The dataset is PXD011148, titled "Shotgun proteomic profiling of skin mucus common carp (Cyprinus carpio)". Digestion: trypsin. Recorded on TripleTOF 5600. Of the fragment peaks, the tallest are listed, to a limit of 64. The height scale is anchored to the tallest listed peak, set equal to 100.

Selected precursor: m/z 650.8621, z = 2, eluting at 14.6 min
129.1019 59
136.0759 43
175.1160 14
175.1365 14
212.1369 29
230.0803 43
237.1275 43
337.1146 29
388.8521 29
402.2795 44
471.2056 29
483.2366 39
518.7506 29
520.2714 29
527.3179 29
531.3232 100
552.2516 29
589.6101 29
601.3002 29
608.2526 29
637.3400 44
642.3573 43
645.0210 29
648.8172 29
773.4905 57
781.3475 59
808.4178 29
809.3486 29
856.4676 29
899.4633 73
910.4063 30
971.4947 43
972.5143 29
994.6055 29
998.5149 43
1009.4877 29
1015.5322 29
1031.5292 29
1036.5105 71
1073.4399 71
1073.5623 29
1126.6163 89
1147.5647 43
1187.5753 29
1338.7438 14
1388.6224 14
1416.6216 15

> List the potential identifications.
LREELEEVKR
Certainty: good
Also possible: none

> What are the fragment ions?
- y1+, 175.12
- y3+, 402.28
- y4+, 531.32
- y8+, 1031.53
- b7+, 899.46
- b8+, 998.51
- b9+, 1126.62
- parent-NH3++, 642.36

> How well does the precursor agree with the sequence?
Calculated m/z: 650.8646; error: -3.9 ppm.

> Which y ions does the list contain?
y1, y3, y4 and y8.

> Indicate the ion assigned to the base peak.
m/z 531.3232 is y4+: the last 4 residues (EVKR), charge 1+.